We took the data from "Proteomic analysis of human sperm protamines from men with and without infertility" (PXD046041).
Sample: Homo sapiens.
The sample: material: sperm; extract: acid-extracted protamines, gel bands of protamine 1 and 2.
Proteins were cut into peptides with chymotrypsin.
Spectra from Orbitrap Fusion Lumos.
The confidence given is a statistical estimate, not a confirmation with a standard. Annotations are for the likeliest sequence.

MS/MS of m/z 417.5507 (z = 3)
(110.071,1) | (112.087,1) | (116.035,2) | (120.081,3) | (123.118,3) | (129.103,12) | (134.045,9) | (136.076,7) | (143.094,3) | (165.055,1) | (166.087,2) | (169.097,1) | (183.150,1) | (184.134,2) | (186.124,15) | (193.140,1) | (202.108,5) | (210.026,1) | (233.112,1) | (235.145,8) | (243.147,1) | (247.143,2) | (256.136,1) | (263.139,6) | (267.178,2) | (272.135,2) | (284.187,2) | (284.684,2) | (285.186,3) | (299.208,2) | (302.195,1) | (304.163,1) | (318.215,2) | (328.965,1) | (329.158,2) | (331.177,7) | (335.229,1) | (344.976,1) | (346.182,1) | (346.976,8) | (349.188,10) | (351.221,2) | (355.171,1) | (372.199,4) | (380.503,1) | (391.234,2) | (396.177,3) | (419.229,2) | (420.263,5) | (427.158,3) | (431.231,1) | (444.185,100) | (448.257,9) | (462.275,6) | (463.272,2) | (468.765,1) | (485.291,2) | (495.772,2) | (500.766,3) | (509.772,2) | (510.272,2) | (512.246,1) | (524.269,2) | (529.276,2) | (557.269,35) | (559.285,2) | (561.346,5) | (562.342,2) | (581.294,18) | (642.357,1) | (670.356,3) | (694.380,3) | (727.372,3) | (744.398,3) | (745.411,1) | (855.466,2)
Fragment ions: 112.087 [R-17 immonium] | 116.035 [y1-18] | 134.045 [y1] | 136.076 [Y immonium] | 186.124 [int(GK)] | 233.112 [y2] | 235.145 [int(YV-28)] | 263.139 [int(YV)] | 272.135 [b2] | 299.208 [int(LGK)] | 329.158 [b3] | 349.188 [int(GKY)] | 391.234 [int(KYV)] | 396.177 [y3] | 419.229 [b8-18^2+] | 427.158 [b4-17] | 444.185 [b4] | 448.257 [int(GKYV)] | 462.275 [int(LGKY)] | 500.766 [b9-18^2+] | 509.772 [b9^2+] | 510.272 [b9^2+ iso1] | 524.269 [y4] | 529.276 [a5] | 557.269 [b5] | 581.294 [y5] | 642.357 [a6] | 670.356 [b6] | 694.380 [y6] | 727.372 [b7] | 855.466 [b8]
Peptide call: RDGDILGKYVD
How sure: 0.99
Modifications: none; Calculated mass: 1249.6303 Da; Explained intensity: 71%; Cleavages seen: 9 of 10; Protein: 10 kDa heat shock protein, mitochondrial (HSPE1, P61604); Position in protein: 92-102; Observed mass: 1249.630 Da